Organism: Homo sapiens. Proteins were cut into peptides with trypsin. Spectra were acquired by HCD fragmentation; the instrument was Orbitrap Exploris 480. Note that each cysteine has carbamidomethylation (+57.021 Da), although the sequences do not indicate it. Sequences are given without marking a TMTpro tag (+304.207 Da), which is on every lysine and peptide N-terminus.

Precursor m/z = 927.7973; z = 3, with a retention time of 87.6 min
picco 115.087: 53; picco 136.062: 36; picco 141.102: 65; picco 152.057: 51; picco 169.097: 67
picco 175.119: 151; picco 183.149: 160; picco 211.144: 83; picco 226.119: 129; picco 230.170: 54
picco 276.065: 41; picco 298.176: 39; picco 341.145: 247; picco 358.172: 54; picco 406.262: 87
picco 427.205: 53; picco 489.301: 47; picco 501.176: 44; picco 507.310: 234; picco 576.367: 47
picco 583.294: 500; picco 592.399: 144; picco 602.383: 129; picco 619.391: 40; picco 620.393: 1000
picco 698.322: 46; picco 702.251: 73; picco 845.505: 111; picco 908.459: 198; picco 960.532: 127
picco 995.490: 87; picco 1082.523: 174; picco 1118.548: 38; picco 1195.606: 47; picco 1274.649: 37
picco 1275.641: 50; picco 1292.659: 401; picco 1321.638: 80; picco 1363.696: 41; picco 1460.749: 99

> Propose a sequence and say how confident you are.
TTLPQDCSNPAPLSSPLN(+0.98)GVHDR (0.99)

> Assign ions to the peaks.
y1 175.119
y3 427.205
y5 583.294
y6 698.322
y8 908.459
y9 995.490
y10 1082.523
y11 1195.606
y12 1292.659
y13 1363.696
y14 1460.749
b1 406.262
b2 507.310
b3 620.393
b5 845.505
b6 960.532
b9 1321.638
y12-H2O 1274.649
y12-NH3 1275.641
b2-H2O 489.301
b3-H2O 602.383
a3 592.399
int. PA-CO 141.102
int. PA 169.097
int. LP-CO 183.149
int. LP 211.144
int. PQ 226.119
int. DC 276.065
int. PLS 298.176
int. PQD 341.145
int. PQDC 501.176
int. PQDCSN 702.251

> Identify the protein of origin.
Beta-galactosidase (GLB1, P16278), residues 420 to 442.

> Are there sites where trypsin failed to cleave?
No, none.

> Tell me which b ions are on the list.
b1, b2, b3, b5, b6 and b9.

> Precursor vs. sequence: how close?
Taking 927.7981 as the calculated m/z, the error equals -0.8 ppm.